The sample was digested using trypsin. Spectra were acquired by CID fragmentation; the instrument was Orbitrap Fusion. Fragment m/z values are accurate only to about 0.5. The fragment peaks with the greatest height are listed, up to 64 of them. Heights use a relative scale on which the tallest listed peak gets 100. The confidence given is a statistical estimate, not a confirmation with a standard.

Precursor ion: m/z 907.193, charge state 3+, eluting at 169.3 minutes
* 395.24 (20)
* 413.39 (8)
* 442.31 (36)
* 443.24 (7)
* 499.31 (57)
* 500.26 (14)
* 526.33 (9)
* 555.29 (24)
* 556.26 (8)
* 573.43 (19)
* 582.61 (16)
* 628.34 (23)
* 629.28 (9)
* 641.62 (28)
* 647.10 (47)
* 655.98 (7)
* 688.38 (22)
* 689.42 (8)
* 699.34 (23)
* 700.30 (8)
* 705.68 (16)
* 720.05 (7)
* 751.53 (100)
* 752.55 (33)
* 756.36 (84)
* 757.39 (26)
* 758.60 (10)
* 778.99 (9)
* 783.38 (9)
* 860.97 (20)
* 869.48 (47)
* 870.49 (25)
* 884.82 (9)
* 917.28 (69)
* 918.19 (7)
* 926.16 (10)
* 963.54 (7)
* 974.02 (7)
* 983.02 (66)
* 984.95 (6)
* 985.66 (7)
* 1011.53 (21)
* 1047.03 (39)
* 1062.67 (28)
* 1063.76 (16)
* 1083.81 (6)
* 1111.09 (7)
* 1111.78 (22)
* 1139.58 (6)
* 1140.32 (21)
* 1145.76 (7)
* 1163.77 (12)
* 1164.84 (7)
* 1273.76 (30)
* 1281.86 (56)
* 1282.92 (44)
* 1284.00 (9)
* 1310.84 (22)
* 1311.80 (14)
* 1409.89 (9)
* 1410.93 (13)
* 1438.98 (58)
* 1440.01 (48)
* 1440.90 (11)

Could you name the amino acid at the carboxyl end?
Arginine [R].

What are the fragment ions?
y5	499.31
y6	628.34
y7	699.34
y8	756.36
y9	869.48
y13	1281.86
y13 2+	641.62
y14	1409.89
y14 2+	705.68
y15 2+	778.99
y19 2+	984.95
b3	555.29
b5	751.53
b7	963.54
b8	1062.67
b9	1163.77
b10	1310.84
b10 2+	655.98
b11	1438.98
b11 2+	720.05
b15 2+	926.16
b16 2+	983.02
b17 2+	1011.53
b18 2+	1047.03
b19 2+	1111.09
b9-H2O	1145.76
b15-H2O 2+	917.28
y4 or b2	442.31
y5 13C	500.26
b3 13C	556.26
y6 13C	629.28
y7 13C	700.30
b5 13C	752.55
y8 13C	757.39
y9 13C	870.49
b8 13C	1063.76
b9 13C	1164.84
y13 13C	1282.92
b10 13C	1311.80
b11 13C	1440.01

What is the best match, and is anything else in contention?
* (+229.16)-VLLPVPDVTFQPTTILGAEGPAVR [0.99]

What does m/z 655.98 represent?
The annotation at m/z 655.98 is b10 2+, which stands for the first 10 residues (VLLPVPDVTF), charge 2+.

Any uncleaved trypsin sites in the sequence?
Zero.

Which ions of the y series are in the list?
y5, y6, y7, y8, y9, y13, y14, y15 and y19.

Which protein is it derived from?
CCR4-NOT transcription complex subunit 10 (PAPYR_8443, A0ABQ8UF71), residues 642 to 665.